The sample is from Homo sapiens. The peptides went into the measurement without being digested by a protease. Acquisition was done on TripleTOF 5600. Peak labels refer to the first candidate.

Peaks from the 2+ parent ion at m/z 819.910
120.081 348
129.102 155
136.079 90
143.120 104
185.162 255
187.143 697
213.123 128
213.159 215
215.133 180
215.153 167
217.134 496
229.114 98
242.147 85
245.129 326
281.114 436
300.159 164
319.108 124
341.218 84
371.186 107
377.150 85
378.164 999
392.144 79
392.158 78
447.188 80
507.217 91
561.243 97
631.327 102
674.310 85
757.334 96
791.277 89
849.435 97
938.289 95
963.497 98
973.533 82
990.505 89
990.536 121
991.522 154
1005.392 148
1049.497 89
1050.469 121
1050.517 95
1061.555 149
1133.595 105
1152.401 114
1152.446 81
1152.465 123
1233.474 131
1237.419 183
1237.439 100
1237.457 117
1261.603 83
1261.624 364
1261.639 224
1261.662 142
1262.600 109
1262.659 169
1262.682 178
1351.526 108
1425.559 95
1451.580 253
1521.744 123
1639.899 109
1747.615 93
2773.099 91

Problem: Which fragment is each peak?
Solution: imm(F) (120.08) | a2 (185.16) | b2 (213.16) | y2 (281.11) | internal-FDN (377.15) | y3 (378.16) | y4 (507.22) | b12(2+) (631.33) | y9 (963.50) | b9 (990.54) | y10 (1050.52) | b10 (1061.56) | b12 (1261.64) | y14-H2O (1521.74)

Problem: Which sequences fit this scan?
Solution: VLFDNSSKVAAEPFD (0.99)